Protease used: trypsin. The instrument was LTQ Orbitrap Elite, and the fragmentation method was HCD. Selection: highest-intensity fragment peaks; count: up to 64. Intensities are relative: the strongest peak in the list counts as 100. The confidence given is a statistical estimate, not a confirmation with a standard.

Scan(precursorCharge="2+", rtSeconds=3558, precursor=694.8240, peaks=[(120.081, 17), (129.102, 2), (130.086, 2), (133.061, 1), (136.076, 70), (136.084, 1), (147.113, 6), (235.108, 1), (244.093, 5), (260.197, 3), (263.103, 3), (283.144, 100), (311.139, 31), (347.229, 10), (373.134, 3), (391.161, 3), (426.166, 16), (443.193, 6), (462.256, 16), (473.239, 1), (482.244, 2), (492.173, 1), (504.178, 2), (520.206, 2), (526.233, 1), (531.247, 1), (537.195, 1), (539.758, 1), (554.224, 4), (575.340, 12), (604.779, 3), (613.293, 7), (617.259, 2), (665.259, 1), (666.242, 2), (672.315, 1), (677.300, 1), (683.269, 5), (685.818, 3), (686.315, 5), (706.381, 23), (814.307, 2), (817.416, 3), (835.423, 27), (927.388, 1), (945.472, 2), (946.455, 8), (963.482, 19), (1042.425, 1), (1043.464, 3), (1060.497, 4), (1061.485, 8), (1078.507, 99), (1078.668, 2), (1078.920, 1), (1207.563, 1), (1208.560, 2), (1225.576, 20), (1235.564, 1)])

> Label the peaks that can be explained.
imm F: 120.081
y1-H2O: 129.102
y1-NH3: 130.086
imm Y: 136.076
y1: 147.113
FD-CO internal: 235.108
DQ internal: 244.093
y2: 260.197
FD internal: 263.103
a2: 283.144
b2: 311.139
y3: 347.229
DQE internal: 373.134
FDQ internal: 391.161
b3: 426.166
y4: 462.256
y8-H2O 2+: 473.239
y8 2+: 482.244
DQEM internal: 504.178
FDQE internal: 520.206
a4: 526.233
y9-NH3 2+: 531.247
b4-NH3: 537.195
y9 2+: 539.758
b4: 554.224
y5: 575.340
y10-NH3 2+: 604.779
y10 2+: 613.293
b5-H2O: 665.259
b5-NH3: 666.242
b5: 683.269
parent-H2O 2+: 685.818
parent-NH3 2+: 686.315
y6: 706.381
b6: 814.307
y7-H2O: 817.416
y7: 835.423
b7: 927.388
y8-H2O: 945.472
y8-NH3: 946.455
y8: 963.482
b8: 1042.425
y9-H2O: 1060.497
y9-NH3: 1061.485
y9: 1078.507
y10-H2O: 1207.563
y10-NH3: 1208.560
y10: 1225.576

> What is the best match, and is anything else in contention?
YFDQEMIDSLK 99%